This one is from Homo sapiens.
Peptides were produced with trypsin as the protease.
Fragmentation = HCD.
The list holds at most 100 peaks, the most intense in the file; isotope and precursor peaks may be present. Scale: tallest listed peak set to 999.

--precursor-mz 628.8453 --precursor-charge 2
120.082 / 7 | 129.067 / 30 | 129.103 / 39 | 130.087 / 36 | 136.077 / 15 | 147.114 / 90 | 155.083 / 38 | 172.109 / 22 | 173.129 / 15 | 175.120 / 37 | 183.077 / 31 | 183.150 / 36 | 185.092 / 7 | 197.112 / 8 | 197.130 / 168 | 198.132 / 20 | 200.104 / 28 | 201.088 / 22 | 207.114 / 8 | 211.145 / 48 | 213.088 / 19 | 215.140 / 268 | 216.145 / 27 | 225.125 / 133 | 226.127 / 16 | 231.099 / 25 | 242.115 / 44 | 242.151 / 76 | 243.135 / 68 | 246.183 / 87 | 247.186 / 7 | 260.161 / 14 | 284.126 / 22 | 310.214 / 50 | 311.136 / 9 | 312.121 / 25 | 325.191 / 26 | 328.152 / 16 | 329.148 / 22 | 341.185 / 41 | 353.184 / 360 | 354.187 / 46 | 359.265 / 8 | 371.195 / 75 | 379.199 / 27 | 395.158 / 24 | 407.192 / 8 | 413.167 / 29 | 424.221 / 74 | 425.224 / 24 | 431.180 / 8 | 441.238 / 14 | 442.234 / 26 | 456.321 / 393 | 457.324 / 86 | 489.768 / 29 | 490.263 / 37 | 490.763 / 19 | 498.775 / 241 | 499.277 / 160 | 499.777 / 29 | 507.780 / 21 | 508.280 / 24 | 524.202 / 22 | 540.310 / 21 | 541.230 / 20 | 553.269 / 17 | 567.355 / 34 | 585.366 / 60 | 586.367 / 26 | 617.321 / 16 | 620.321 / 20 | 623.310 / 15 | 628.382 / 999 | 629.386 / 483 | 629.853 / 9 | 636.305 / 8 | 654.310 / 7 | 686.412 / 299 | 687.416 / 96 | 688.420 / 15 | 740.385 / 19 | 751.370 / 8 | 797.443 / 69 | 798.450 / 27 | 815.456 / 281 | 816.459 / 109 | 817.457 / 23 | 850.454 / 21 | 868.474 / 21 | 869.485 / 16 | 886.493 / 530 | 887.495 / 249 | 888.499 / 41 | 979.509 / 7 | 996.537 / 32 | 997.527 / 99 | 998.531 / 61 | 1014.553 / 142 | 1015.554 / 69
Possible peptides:
1) Q[+0.9840]LQAETEPIVK (0.99)
PTMs: deamidation on Q1
Theoretical neutral mass: 1255.6660 Da
Matched intensity: 68%
Cleavages seen: 9 of 10
Source protein: Eukaryotic translation initiation factor 3 subunit E (EIF3E, P60228)
Protein positions: 83-93
Organism: Homo sapiens
Observed mass: 1255.676 Da
Order not fixed by the main ion series: Q1-L2
Labelled peaks: y1+ 147.114 | y2+ 246.183 | y3+ 359.265 | y4+ 456.321 | y5+ 585.366 | y6+ 686.412 | y7+ 815.456 | y8+ 886.493 | y9+ 1014.553 | y9++ 507.780 | b2+ 243.135 | b3+ 371.195 | b4+ 442.234 | y1-H2O+ 129.103 | y1-NH3+ 130.087 | y5-H2O+ 567.355 | y7-H2O+ 797.443 | y8-H2O+ 868.474 | y9-H2O+ 996.537 | y9-NH3+ 997.527 | y9-H2O++ 498.775 | b2-H2O+ 225.125 | b3-H2O+ 353.184 | b4-H2O+ 424.221 | b5-H2O+ 553.269 | b6-H2O+ 654.310 | a2+ 215.140 | int. QA-CO 172.109 | int. AE-H2O 183.077 | int. PI-CO 183.150 | int. QA 200.104 | int. AE 201.088 | int. PI 211.145 | int. ET-H2O 213.088 | int. ET 231.099 | int. LQ 242.151 | int. PIV 310.214 | int. QAE-H2O 311.136 | int. TEP 328.152 | int. QAE 329.148 | int. AETE 431.180 | int. TEPI 441.238 | a2+ isotope 216.145 | b2-H2O+ isotope 226.127 | y2+ isotope 247.186 | b3-H2O+ isotope 354.187 | b4-H2O+ isotope 425.224 | y4+ isotope 457.324 | y9-H2O++ isotope 499.277 | y9-H2O++ 2nd isotope 499.777 | y9++ isotope 508.280 | y5+ isotope 586.367 | y6+ isotope 687.416 | y6+ 2nd isotope 688.420 | y7-H2O+ isotope 798.450 | y7+ isotope 816.459 | y7+ 2nd isotope 817.457 | y8-H2O+ isotope 869.485 | y8+ isotope 887.495 | y8+ 2nd isotope 888.499 | y9-NH3+ isotope 998.531 | y9+ isotope 1015.554